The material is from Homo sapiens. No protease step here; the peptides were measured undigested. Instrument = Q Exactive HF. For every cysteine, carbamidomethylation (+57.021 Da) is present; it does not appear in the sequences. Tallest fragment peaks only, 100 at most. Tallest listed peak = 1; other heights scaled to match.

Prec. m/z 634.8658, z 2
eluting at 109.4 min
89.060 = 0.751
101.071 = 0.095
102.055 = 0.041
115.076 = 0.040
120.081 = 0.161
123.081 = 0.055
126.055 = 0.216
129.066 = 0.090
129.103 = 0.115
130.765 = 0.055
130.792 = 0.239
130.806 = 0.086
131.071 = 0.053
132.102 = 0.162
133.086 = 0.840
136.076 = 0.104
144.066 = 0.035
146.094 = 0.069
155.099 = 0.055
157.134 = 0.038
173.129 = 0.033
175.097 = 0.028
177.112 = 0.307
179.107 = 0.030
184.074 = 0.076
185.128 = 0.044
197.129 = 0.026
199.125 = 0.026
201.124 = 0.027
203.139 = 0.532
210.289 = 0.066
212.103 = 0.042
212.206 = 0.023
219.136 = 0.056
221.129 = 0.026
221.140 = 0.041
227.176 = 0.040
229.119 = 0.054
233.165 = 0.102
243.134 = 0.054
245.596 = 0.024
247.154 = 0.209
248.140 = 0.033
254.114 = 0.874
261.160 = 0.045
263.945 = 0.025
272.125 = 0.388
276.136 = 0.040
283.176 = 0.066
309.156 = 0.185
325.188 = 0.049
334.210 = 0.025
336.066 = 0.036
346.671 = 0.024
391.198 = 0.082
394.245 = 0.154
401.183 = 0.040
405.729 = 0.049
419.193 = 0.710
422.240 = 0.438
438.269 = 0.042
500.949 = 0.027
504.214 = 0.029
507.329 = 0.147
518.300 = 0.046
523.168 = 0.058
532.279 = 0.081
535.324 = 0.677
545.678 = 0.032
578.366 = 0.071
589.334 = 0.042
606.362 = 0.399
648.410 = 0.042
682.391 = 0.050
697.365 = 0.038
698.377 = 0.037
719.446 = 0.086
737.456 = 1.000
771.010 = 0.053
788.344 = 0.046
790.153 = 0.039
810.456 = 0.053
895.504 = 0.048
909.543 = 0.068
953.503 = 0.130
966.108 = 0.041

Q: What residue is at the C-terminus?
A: It is leucine or isoleucine (L/I).

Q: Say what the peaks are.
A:
737.456,y7+
254.114,b2-H2O+
419.193,b3+
535.324,int. PPNLL
203.139,y2+
422.240,int. LPPN
606.362,int. PPNLLA
272.125,b2+
309.156,int. PPN
132.102,y1+
120.081,imm(F)
953.503,b8+
101.071,imm(Q)
391.198,a3+
532.279,b4+
325.188,int. PNL
185.128,y2-H2O+
438.269,int. PNLL
401.183,b3-H2O+
144.066,b1+

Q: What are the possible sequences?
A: [+42.0106]-TQFLPPNLLAL
Assignment confidence: 0.99